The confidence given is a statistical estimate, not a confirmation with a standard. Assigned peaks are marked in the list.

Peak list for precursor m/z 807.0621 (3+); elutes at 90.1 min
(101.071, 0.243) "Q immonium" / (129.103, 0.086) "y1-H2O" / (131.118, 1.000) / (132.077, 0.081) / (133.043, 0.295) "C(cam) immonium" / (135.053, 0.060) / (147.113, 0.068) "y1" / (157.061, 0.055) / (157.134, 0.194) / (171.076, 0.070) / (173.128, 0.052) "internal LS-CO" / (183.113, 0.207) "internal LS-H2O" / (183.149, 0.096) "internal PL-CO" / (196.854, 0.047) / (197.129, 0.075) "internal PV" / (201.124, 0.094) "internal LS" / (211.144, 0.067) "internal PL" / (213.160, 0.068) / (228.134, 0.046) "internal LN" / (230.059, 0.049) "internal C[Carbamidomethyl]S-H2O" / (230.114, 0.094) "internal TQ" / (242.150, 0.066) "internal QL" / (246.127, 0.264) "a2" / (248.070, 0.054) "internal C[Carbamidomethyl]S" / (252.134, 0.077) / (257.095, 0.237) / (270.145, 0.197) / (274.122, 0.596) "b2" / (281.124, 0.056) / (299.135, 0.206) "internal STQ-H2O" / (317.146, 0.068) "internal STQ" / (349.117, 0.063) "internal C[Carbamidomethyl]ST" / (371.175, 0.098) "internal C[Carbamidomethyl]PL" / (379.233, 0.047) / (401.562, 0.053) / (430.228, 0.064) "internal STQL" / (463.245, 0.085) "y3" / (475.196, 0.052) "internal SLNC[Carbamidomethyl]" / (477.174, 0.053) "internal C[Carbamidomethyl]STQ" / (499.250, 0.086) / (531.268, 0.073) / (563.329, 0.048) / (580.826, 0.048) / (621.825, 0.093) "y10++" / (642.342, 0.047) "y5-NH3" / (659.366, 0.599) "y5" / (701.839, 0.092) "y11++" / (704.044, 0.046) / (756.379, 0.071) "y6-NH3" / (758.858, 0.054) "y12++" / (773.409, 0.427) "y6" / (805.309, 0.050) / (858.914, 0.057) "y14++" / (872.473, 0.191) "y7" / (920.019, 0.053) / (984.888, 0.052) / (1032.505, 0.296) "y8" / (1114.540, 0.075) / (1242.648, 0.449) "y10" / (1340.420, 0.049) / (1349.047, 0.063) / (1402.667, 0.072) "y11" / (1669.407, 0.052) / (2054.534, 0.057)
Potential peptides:
  LC[Carbamidomethyl]STQLSLNC[Carbamidomethyl]PLC[Carbamidomethyl]VNPVC[Carbamidomethyl]RK (high)
Formula: C99H171N31O31S4
Calculated monoisotopic mass: 2418.1640 Da
Matched intensity: 65%
Bond coverage: 11 of 19
Protein match: Ferrochelatase, mitochondrial (Fech, P22315)
Position in protein: 393-412
Neutral mass: 2418.164 Da

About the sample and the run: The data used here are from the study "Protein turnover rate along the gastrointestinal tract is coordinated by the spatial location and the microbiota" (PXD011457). Sample: Mus musculus. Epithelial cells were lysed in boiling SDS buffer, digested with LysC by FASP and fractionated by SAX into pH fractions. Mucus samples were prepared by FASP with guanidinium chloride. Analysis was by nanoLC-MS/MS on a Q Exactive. The sample: fraction: SAX fraction pH 11. Method used for fragmentation: HCD.